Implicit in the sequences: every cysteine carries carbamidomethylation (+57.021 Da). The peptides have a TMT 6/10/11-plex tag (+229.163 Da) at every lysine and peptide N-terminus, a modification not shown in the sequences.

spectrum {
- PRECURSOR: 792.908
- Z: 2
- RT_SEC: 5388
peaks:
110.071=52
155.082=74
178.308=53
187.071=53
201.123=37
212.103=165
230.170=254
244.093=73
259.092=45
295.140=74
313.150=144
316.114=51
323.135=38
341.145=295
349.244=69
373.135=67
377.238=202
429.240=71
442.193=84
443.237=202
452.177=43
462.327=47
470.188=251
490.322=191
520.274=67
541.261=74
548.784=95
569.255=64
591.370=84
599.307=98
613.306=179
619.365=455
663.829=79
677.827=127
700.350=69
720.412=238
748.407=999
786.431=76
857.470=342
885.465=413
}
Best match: FLEEHPGGEEVL, probability 0.99
Formula: C69[13C]4H110N15[15N]O23 | Backbone bonds with an ion: 9 of 11 | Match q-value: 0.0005 | Protein match: Cytochrome b5 (Cyb5a, P56395) | Protein positions: 40-51 | Measured neutral mass: 1583.801 Da
Assigned peaks: b4 748.407; b3 619.365; b5 885.465; a5 857.470; PGGE internal 341.145; intact tag 230.170; PGGEE internal 470.188; a4 720.412; b1 377.238; b2 490.322; b9^2 613.306; PGG internal 212.103; b10^2 677.827; b8^2 548.784; a3 591.370; PG internal 155.082; GGE internal 244.093; a1 349.244; y7 700.350; b7^2 520.274; GGEE internal 373.135; PGGEEV internal 569.255; GE internal 187.071; imm H 110.071; GEE internal 316.114; a2 462.327; EE internal 259.092

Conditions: The sample comes from Mus musculus. Recorded for this sample: material: jejunal tissue. Protease used: trypsin. Spectra from Orbitrap Fusion Lumos, fragmentation method HCD.